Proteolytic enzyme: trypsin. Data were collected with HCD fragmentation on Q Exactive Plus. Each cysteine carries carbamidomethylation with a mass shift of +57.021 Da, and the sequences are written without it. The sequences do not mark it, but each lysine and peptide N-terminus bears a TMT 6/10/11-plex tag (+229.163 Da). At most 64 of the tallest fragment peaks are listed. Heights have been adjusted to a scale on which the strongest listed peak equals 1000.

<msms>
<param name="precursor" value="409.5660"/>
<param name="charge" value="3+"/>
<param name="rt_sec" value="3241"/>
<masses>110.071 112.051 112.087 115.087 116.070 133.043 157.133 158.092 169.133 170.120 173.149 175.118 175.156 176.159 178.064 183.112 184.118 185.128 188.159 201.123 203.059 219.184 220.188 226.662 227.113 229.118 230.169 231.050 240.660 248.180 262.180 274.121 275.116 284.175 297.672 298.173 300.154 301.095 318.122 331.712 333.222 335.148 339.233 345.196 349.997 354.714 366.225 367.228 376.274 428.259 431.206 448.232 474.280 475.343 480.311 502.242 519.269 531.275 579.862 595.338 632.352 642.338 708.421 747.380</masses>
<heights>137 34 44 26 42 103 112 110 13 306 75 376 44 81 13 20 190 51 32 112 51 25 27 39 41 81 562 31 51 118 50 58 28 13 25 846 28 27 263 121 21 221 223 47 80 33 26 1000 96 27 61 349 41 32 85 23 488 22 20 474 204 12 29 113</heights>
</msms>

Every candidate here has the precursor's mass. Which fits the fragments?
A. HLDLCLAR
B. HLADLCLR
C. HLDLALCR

HLDLALCR (C).

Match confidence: 0.99
Identified fragments:
- H immonium, 110.071
- R-NH3 immonium, 112.087
- C(cam) immonium, 133.043
- LA-CO internal, 157.133
- y1-NH3, 158.092
- y1, 175.118
- b1^2, 184.118
- LA internal, 185.128
- LD-CO internal, 201.123
- LD internal, 229.118
- intact tag, 230.169
- b2^2, 240.660
- LC internal, 274.121
- b3^2, 298.173
- DLA internal, 300.154
- y2-NH3, 318.122
- y2, 335.148
- a1, 339.233
- b4^2, 354.714
- b1, 367.228
- y3-NH3, 431.206
- y3, 448.232
- b2, 480.311
- y4-NH3, 502.242
- y4, 519.269
- b3, 595.338
- y5, 632.352
- b4, 708.421
- y6, 747.380